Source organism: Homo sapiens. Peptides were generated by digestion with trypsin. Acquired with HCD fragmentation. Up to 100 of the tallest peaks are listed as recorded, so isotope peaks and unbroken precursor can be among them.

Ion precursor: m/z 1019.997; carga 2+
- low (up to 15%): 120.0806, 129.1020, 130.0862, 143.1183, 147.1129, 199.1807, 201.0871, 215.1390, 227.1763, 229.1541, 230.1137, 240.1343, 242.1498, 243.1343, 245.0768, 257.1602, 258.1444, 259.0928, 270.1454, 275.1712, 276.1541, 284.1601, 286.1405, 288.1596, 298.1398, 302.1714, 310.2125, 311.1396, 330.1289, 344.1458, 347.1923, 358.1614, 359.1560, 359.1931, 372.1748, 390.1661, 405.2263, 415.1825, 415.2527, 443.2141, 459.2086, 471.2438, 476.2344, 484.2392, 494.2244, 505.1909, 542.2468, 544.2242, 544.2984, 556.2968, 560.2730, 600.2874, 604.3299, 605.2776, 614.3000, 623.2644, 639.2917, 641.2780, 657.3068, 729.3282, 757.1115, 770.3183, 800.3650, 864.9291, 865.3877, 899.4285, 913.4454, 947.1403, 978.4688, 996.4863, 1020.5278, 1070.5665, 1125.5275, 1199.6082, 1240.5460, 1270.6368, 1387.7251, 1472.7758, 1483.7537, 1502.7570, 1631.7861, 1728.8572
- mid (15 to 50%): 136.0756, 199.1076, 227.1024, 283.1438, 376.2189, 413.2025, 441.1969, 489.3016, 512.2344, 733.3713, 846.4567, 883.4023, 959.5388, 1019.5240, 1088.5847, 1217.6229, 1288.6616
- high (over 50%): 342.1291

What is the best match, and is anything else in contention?
#1 FYPEDVAEELIQ(deam)DITQK: 99%

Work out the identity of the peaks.
mz,ion
120.0806,imm(F)
129.1020,y1-H2O
130.0862,y1-NH3
136.0756,imm(Y)
147.1129,y1
257.1602,y2-H2O
258.1444,y2-NH3
275.1712,y2
283.1438,a2
286.1405,int(DVA)
311.1396,b2
330.1289,int(AEE)
342.1291,int(PED)
344.1458,int(EDV)
358.1614,int(IQ(deam)D)
359.1931,y3-NH3
372.1748,int(EEL)
376.2189,y3
390.1661,int(YPE)
415.1825,int(EDVA)
441.1969,int(PEDV)
443.2141,int(AEEL)
459.2086,int(Q(deam)DIT)
471.2438,int(LIQ(deam)D)
489.3016,y4
505.1909,int(YPED)
512.2344,int(PEDVA)
604.3299,y5
641.2780,int(PEDVAE)
733.3713,y6
846.4567,y7
864.9291,y15++
959.5388,y8
1070.5665,y9-H2O
1088.5847,y9
1199.6082,y10-H2O
1217.6229,y10
1288.6616,y11
1387.7251,y12
1502.7570,y13
1631.7861,y14
1728.8572,y15